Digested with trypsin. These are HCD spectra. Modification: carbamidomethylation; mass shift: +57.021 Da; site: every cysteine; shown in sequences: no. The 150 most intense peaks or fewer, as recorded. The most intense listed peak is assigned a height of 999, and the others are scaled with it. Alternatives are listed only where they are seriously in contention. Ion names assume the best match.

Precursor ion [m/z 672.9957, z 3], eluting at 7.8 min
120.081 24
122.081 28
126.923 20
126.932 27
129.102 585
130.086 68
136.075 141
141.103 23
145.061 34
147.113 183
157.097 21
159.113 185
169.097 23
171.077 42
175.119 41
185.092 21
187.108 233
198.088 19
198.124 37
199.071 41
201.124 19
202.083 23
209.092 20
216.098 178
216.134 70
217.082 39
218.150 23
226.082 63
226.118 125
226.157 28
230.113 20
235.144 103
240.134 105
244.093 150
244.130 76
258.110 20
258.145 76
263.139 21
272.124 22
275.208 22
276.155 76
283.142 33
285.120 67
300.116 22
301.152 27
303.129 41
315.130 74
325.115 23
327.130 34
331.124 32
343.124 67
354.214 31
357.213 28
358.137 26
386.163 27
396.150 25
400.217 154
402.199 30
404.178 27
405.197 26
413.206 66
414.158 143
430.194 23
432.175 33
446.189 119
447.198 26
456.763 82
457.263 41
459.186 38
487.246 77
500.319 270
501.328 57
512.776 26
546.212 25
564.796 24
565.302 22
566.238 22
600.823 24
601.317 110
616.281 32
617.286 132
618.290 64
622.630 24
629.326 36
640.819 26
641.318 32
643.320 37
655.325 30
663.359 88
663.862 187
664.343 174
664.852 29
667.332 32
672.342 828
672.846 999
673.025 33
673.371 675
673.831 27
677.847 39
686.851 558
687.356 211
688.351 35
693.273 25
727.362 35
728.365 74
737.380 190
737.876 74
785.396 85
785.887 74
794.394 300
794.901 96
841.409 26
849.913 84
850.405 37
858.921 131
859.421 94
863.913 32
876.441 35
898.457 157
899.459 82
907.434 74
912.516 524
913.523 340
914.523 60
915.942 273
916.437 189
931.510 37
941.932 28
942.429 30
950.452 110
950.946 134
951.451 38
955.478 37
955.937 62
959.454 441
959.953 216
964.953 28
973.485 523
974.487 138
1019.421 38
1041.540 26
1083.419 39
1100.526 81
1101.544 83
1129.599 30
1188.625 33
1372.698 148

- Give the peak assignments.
  y1 +K = 147.113 | y2 +E = 276.155 | y3 +E = 405.197 | y5 +PV = 601.317 | y6 +S = 688.351 | y8 +ST = 876.441 | y9 +P = 973.485 | y9++ = 487.246 | y11 +SK = 1188.625 | y13 +PS = 1372.698 | y13++ = 686.851 | y14++ +T = 737.380 | y15++ +N = 794.394 | y16++ +E = 858.921 | y17++ +N = 915.942 | y18++ +S = 959.454 | b2 +VS = 187.108 | b3 +N = 301.152 | b4 +E = 430.194 | y1-H2O = 129.102 | y1-NH3 = 130.086 | y2-H2O = 258.145 | y9-H2O = 955.478 | y12-H2O++ = 629.326 | y13-H2O++ = 677.847 | y14-H2O++ = 728.365 | y15-H2O++ = 785.396 | y15-NH3++ = 785.887 | y16-H2O++ = 849.913 | y17-NH3++ = 907.434 | y18-H2O++ = 950.452 | b2-H2O = 169.097 | b3-H2O = 283.142 | a2 = 159.113 | a4 = 402.199 | int. PS-CO = 157.097 | int. PS = 185.092 | int. NT-H2O = 198.088 | int. SK-H2O = 198.124 | int. SN = 202.083 | int. NT = 216.098 | int. SK = 216.134 | int. NE-H2O = 226.082 | int. KP = 226.157 | int. NE = 244.093 | int. PSS = 272.124 | int. SNE = 331.124 | int. NEN = 358.137 | int. PSSK = 400.217 | int. SPVE = 413.206 | int. NENT = 459.186 | y13++ 13C = 687.356 | y14++ 13C = 737.876 | y15++ 13C = 794.901 | y16++ 13C = 859.421 | y17++ 13C = 916.437 | y18-H2O++ 13C = 950.946 | y18-H2O++ 13C2 = 951.451 | y18++ 13C = 959.953 | y9 13C = 974.487

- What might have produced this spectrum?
  VSNENTPSSKPSTSPVEEK, firm, 99%

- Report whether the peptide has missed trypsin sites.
  It has none.

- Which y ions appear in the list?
  y1, y2, y3, y5, y6, y8, y9, y11, y13, y14, y15, y16, y17 and y18.

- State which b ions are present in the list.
  b2, b3 and b4.